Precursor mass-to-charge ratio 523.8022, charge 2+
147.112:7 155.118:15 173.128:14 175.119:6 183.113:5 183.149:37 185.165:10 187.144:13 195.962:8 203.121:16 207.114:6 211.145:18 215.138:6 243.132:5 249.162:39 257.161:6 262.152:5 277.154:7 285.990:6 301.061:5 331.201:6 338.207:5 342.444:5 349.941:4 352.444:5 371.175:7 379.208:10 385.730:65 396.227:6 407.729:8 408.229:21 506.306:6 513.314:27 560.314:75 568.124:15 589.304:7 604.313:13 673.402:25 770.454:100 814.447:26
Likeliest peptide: YLPIANISR, probability 0.95
Modified residues: none | Precursor error: -2.1 ppm | Share of listed intensity explained: 57% | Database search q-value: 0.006 | Measured neutral mass: 1045.590 Da | Order not fixed by the main ion series: Y1-L2, A5-I7
Labelled peaks:
- 175.119: y1
- 262.152: y2
- 560.314: y5
- 673.402: y6
- 770.454: y7
- 385.730: y7++
- 277.154: b2
- 249.162: a2
- 183.149: int(LP-CO)
- 211.145: int(LP)
- 396.227: int(PIAN)

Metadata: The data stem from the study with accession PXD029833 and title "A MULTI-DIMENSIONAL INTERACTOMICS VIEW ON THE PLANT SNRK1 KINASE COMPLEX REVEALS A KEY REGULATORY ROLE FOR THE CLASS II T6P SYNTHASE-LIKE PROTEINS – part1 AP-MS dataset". The sample is from Arabidopsis thaliana. Enzyme used for proteolysis: trypsin.